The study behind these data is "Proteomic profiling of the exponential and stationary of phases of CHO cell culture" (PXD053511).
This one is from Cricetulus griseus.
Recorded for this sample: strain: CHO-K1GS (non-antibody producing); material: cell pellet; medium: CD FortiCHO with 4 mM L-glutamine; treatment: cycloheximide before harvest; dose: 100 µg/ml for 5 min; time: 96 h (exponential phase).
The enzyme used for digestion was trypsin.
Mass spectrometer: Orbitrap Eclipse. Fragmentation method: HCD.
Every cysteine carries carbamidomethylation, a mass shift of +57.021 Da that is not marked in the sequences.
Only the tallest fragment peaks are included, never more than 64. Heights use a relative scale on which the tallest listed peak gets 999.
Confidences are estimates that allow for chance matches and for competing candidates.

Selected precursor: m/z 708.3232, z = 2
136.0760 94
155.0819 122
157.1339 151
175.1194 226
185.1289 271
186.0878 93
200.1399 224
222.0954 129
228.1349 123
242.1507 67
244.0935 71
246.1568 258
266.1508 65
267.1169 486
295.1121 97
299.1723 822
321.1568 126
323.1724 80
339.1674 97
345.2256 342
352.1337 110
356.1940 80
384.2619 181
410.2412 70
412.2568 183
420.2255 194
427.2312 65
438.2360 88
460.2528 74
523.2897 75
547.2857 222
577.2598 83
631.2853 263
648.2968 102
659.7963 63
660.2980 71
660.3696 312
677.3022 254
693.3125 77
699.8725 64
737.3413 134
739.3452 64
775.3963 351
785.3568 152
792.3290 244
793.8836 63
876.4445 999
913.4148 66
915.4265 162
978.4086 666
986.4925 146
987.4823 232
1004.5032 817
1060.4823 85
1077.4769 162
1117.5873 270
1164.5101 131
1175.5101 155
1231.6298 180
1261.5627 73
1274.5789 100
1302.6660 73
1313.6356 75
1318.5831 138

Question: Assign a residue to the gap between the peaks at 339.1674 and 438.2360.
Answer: Spacing 99.0686 -> valine (V), residue mass 99.0684.

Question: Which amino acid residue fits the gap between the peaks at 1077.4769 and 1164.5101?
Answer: For a gap of 87.0332, the match is serine (S), with residue mass 87.0320.

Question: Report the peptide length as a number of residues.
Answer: The peptide is 12 residues long.

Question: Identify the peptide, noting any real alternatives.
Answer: PGPSVWDSNWDR
Probability: 99%

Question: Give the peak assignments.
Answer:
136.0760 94 unknown
155.0819 122 b2
157.1339 151 unknown
175.1194 226 y1
185.1289 271 unknown
186.0878 93 unknown
200.1399 224 unknown
222.0954 129 unknown
228.1349 123 unknown
242.1507 67 unknown
244.0935 71 unknown
246.1568 258 unknown
266.1508 65 unknown
267.1169 486 unknown
295.1121 97 unknown
299.1723 822 unknown
321.1568 126 b4-H2O
323.1724 80 unknown
339.1674 97 b4
345.2256 342 unknown
352.1337 110 unknown
356.1940 80 unknown
384.2619 181 unknown
410.2412 70 a5
412.2568 183 unknown
420.2255 194 b5-H2O
427.2312 65 unknown
438.2360 88 b5
460.2528 74 unknown
523.2897 75 unknown
547.2857 222 unknown
577.2598 83 unknown
631.2853 263 y10++
648.2968 102 unknown
659.7963 63 y11++
660.2980 71 y11++ isotope
660.3696 312 unknown
677.3022 254 y5
693.3125 77 unknown
699.8725 64 unknown
737.3413 134 unknown
739.3452 64 b7
775.3963 351 unknown
785.3568 152 unknown
792.3290 244 y6
793.8836 63 unknown
876.4445 999 unknown
913.4148 66 unknown
915.4265 162 unknown
978.4086 666 y7
986.4925 146 unknown
987.4823 232 unknown
1004.5032 817 unknown
1060.4823 85 unknown
1077.4769 162 y8
1117.5873 270 unknown
1164.5101 131 y9
1175.5101 155 unknown
1231.6298 180 unknown
1261.5627 73 y10
1274.5789 100 unknown
1302.6660 73 unknown
1313.6356 75 unknown
1318.5831 138 y11